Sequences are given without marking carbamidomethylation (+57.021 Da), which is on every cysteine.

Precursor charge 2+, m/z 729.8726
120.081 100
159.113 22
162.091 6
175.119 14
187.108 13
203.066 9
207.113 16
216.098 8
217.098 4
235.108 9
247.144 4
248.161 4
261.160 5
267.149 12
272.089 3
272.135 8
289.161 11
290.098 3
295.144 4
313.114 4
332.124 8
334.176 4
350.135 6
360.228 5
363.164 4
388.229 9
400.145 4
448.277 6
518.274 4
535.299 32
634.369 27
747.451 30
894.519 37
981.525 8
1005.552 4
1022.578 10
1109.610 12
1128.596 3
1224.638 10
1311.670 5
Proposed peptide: FSDSQFLVFVNR - 99%
Intensity explained: 82%
Backbone bonds with an ion: 11 of 11
Order taken from the database: none
Annotation: [(120.081, "Imm-F"), (175.119, "y1"), (203.066, "int. SD"), (207.113, "a2"), (216.098, "int. SQ"), (217.098, "b2-H2O"), (235.108, "b2"), (247.144, "int. VF"), (261.160, "int. FL"), (272.089, "int. SDS-H2O"), (272.135, "y2-NH3"), (289.161, "y2"), (290.098, "int. SDS"), (332.124, "b3-H2O"), (350.135, "b3"), (360.228, "int. FLV"), (363.164, "int. SQF"), (388.229, "y3"), (518.274, "y4-NH3"), (535.299, "y4"), (634.369, "y5"), (747.451, "y6"), (894.519, "y7"), (1005.552, "y8-NH3"), (1022.578, "y8"), (1109.610, "y9"), (1224.638, "y10"), (1311.670, "y11")]

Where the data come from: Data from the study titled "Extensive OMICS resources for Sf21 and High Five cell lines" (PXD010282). Species listed for the study: Spodoptera frugiperda and Trichoplusia ni. Sample details: strain: Sf21; material: cells; extract: tryptic peptides, high pH reversed-phase prefractionated; method: MaxQuant Andromeda peak list, HCD FTMS. Enzyme: trypsin. These are deconvoluted peaks, so an ion of higher charge, the precursor included, can appear at its 1+ m/z.